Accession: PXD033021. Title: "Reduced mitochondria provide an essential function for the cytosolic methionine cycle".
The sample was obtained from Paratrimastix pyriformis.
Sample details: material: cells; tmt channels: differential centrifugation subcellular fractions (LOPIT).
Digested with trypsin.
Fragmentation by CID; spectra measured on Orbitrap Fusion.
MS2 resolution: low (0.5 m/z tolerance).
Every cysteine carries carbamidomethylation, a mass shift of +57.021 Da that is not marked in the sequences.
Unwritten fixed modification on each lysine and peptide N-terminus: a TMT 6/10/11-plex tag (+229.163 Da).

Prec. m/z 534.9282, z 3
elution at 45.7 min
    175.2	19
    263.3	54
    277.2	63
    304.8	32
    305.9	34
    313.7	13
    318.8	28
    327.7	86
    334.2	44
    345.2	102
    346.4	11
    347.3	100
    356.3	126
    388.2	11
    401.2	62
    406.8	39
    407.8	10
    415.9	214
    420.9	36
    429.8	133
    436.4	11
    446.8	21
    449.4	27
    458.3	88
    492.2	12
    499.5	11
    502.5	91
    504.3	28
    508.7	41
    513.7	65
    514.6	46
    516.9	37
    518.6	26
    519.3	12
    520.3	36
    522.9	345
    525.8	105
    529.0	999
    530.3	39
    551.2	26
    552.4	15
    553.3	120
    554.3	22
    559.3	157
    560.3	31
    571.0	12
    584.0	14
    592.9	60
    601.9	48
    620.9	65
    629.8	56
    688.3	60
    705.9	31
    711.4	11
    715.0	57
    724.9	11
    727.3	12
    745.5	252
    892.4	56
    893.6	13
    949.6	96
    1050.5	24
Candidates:
* DAHTGFGEGTPER (confident)
PTMs: only the fixed ones | Calculated monoisotopic mass: 1601.7637 Da | Backbone bonds with an ion: 10 of 12 | Source protein: Desumoylating isopeptidase 1 (PAPYR_4637, A0ABQ8UJD4) | Position in protein: 235-247 | Organism: Paratrimastix pyriformis | Stretches of unproven order: A2-H3, P11-E12
Peaks accounted for: 401.2 (y3), 559.3 (y5), 688.3 (y6), 745.5 (y7), 892.4 (y8), 446.8 (y8++), 949.6 (y9), 1050.5 (y10), 525.8 (y10++), 629.8 (y12++), 345.2 (b1), 553.3 (b3), 277.2 (b3++), 327.7 (b4++), 711.4 (b5), 356.3 (b5++), 429.8 (b6++), 458.3 (b7++), 522.9 (b8++), 551.2 (b9++), 601.9 (b10++), 715.0 (b12++), 620.9 (y12-H2O++), 347.3 (b5-H2O++), 449.4 (b7-H2O++), 513.7 (b8-H2O++), 592.9 (b10-H2O++), 705.9 (b12-H2O++), 529.0 (precursor-H2O+++), 554.3 (b3 isotope), 560.3 (y5 isotope), 893.6 (y8 isotope)